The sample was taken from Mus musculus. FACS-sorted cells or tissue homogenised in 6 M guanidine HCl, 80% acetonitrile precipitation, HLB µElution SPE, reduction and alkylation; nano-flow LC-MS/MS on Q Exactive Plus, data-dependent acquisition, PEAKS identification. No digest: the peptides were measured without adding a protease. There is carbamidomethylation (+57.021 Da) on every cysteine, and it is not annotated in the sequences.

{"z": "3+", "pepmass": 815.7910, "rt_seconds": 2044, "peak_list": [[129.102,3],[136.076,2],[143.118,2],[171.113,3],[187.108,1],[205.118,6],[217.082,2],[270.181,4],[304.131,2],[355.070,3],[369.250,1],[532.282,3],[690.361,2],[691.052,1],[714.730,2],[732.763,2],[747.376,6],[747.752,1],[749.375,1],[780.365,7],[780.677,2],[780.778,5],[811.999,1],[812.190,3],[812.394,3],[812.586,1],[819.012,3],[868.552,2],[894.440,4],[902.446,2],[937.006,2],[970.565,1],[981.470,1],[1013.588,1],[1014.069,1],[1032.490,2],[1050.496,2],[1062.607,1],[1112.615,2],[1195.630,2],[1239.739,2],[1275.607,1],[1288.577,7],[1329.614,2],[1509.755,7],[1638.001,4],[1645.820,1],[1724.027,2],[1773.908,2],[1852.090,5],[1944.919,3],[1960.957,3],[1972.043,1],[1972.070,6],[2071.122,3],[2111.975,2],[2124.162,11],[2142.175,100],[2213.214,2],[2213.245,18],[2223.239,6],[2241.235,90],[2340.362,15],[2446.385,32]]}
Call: AVVVKKIETRDGKLVSESSDVVS (prob. 0.90)
Modifications: none; Molecular formula: C105H185N29O37; Monoisotopic mass: 2444.3486 Da; Precursor mass error: +1.0 ppm; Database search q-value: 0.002; Observed mass: 2444.351 Da; Order taken from the database: A1-V2, K5-D11, G12-V15, E17-S18, V22-S23
Peak assignments:
205.12: y2+
171.11: b2+
270.18: b3+
369.25: b4+
1239.74: b11+
819.01: b15++
1724.03: b16+
970.57: b18++
1014.07: b19++
2142.18: b20+
2241.24: b21+
187.11: y2-H2O+
902.45: y17-NH3++
2124.16: b20-H2O+
2223.24: b21-H2O+
1112.62: b21-NH3++
143.12: a2+
2213.25: a21+
217.08: int SE